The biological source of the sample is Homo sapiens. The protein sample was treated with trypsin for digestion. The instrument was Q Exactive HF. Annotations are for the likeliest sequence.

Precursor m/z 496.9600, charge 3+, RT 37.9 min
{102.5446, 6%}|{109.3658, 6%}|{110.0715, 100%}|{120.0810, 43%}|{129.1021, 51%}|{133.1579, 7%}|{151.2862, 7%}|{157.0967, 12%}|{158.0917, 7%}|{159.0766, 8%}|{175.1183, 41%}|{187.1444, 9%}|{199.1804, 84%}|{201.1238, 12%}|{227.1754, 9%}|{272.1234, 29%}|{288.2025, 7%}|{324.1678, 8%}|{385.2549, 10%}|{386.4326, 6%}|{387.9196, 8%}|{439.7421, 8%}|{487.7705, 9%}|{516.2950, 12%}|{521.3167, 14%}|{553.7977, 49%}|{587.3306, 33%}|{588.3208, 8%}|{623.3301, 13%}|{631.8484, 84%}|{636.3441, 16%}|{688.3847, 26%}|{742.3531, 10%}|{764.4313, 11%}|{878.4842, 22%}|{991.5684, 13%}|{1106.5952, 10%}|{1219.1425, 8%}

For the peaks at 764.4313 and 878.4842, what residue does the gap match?
The gap is 114.0529, which matches asparagine (N), residue mass 114.0429.

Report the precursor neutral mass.
Neutral mass: 1487.858 Da; formula: (m/z − 1.00728) × 3.

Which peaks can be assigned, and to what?
m/z 120.0810: immonium F
m/z 129.1021: int(GV-CO)
m/z 157.0967: int(GV)
m/z 158.0917: y1-NH3
m/z 175.1183: y1
m/z 199.1804: a2
m/z 227.1754: b2
m/z 272.1234: int(GVD)
m/z 439.7421: y7(2+)
m/z 487.7705: y8-NH3(2+)
m/z 521.3167: y4
m/z 553.7977: y9(2+)
m/z 623.3301: y11-NH3(2+)
m/z 631.8484: y11(2+)
m/z 636.3441: y5
m/z 688.3847: y12(2+)
m/z 764.4313: y6
m/z 878.4842: y7
m/z 991.5684: y8
m/z 1106.5952: y9

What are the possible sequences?
IIGVDINKDKFAR (good)

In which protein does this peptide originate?
Alcohol dehydrogenase class-3 (ADH5, P11766), residues 219 to 231.